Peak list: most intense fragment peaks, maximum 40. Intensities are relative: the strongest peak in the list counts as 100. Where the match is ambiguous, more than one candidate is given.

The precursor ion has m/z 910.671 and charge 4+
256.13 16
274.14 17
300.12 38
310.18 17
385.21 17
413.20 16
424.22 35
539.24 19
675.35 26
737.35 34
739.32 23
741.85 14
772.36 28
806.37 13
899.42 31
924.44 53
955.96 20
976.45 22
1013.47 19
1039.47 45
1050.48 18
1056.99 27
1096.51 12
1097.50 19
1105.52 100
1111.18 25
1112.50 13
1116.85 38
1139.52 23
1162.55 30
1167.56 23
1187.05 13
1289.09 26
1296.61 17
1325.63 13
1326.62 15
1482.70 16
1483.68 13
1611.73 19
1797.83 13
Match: SVSLTC[Carbamidomethyl]MINGFYPSDISVEWEK[Carboxymethyl]NGKAEDNYK [25%] / SVSLTC[Carbamidomethyl]MINGFYPSDISVEWEKNGK[Carboxymethyl]AEDNYK [10%]
What each peak is under the best match:
b3-H2O	256.13
b3	274.14
PSD internal	300.12
y2	310.18
PSDI internal	413.20
y3	424.22
y4	539.24
y6	739.32
y8	924.44
y21++	1289.09

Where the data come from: Species of origin: Mus musculus. Conditions of this sample: strain: C57BL/6; material: forebrain; time: postnatal day 0; genotype: Mettl14 conditional knockout (Nestin-Cre); treatment: Ythdf2 antibody pull-down; extract: co-immunoprecipitation, in-gel digest. Digestion protease: trypsin. Fragmentation by HCD; spectra measured on Q Exactive Plus.